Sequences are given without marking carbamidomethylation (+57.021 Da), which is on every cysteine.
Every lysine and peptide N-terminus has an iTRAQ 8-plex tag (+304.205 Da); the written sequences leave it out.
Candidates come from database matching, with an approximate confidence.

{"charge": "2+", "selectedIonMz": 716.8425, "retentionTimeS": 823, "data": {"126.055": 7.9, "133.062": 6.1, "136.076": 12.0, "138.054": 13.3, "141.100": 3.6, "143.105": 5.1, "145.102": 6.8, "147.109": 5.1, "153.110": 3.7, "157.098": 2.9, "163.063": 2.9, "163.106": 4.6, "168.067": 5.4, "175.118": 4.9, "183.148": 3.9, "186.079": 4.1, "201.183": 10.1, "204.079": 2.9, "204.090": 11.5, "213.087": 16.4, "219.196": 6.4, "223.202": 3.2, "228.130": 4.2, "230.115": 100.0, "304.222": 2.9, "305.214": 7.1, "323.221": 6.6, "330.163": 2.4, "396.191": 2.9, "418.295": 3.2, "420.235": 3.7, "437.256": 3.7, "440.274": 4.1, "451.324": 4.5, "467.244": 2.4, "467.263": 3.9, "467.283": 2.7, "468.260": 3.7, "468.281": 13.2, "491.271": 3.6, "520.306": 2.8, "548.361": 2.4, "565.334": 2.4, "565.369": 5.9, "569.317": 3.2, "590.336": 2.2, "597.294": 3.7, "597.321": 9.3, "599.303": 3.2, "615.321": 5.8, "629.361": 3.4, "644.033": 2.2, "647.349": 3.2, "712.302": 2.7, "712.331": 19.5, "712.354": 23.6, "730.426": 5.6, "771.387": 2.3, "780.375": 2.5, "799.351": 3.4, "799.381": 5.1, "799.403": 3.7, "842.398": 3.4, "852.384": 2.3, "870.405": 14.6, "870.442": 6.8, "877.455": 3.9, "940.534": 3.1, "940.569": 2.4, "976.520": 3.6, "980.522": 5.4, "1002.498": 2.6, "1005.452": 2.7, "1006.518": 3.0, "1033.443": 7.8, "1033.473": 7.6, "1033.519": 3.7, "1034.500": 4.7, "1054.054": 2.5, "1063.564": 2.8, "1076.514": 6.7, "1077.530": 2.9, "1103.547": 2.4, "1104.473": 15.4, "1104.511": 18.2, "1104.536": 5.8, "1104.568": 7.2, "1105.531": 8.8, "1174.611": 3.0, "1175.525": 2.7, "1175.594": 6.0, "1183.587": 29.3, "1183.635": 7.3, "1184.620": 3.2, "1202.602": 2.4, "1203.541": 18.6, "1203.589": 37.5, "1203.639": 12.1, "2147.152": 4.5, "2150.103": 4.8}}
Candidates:
1) YEN[+0.9840]SAYAVPN (prob. 99%)
PTMs: deamidation on N3
Molecular formula: C57[13C]7H93N14[15N]O22
Error: -8.4 ppm
Backbone bonds with an ion: 9 of 9
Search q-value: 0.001
What each peak is: {"y1": 133.062, "immonium Y": 136.076, "y2-NH3": 213.087, "y2": 230.115, "cleaved tag": 305.214, "a1": 440.274, "b1": 468.281, "a2": 569.317, "b2": 597.321, "b3": 712.354, "a4": 771.387, "b4": 799.381, "b5": 870.405, "b6": 1033.473, "b7": 1104.511, "a8": 1175.594, "b8": 1203.589}

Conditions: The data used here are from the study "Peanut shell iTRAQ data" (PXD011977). Organism of origin: Arachis hypogaea. Experimental condition: run type: fraction series; material: shell; extract: high-pH reversed-phase peptide fraction; itraq channels: mixed treatment conditions. Protein digestion was performed with trypsin. The data come from TripleTOF 5600.